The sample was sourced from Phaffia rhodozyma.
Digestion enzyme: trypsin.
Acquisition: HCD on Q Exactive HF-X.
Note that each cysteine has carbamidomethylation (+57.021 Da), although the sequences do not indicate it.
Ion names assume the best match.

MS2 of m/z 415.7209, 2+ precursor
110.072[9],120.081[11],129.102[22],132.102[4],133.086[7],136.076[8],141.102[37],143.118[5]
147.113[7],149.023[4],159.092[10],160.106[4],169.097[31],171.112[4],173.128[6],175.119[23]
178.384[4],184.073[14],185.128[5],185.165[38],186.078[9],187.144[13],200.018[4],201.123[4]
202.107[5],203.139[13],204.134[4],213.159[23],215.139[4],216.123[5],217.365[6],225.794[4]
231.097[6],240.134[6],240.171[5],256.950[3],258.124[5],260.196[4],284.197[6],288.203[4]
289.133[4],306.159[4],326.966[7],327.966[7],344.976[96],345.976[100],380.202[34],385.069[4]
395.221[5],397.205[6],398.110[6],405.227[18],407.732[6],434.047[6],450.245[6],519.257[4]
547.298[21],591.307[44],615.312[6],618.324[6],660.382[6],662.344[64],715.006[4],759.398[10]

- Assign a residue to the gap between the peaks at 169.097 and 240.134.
  That is a gap of 71.037, so it matches alanine (A) (residue mass 71.037).

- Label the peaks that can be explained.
  y5	662.34
y4	591.31
a2	141.10
y6^2	380.20
b2	169.10
y1	175.12
y3	405.23
imm(W)	159.09
y6	759.40
b3	240.13
y2-17	289.13
y2	306.16

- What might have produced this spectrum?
  APAWVMR
Confidence in the match: 0.99
Also possible: none in contention